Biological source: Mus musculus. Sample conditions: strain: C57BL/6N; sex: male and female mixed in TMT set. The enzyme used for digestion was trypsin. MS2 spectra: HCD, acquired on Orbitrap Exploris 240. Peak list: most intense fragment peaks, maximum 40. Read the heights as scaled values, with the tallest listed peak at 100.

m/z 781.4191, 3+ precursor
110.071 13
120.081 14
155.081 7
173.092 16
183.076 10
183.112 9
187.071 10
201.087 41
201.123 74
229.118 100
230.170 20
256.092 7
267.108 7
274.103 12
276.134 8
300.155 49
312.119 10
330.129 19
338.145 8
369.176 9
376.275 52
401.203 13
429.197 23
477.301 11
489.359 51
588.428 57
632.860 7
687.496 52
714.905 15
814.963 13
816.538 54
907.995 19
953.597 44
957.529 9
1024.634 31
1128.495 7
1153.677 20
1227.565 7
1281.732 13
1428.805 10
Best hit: VEAEVGESLFQEAHEVVLK[TMT6plex] (99%)
Modified residues: a TMT 6/10/11-plex tag on K19 | Formula: C102[13C]4H169N24[15N]O34 | Theoretical neutral mass: 2341.2368 Da | Mass error: -0.6 ppm | Matched intensity: 96% | Bonds covered: 15 of 18 | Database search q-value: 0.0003 | Protein match: Glutathione S-transferase theta-3 (Gstt3, Q99L20) | Protein positions: 198-216 | Neutral mass: 2341.235 Da
Explained peaks: 110.071 H immonium, 120.081 F immonium, 173.092 EA-CO internal, 183.076 EA-H2O internal, 187.071 GE internal, 201.087 EA internal, 201.123 a2, 229.118 b2, 230.170 intact tag, 256.092 GES-H2O internal, 267.108 HE internal, 274.103 GES internal, 276.134 FQ internal, 300.155 b3, 312.119 EAE-H2O internal, 330.129 EAE internal, 338.145 EAH internal, 376.275 y1, 401.203 a4, 429.197 b4, 477.301 y6++, 489.359 y2, 588.428 y3, 632.860 y9-NH3++, 687.496 y4, 714.905 y10++, 814.963 y12++, 816.538 y5, 907.995 y14++, 953.597 y6, 957.529 y15++, 1024.634 y7, 1153.677 y8, 1281.732 y9, 1428.805 y10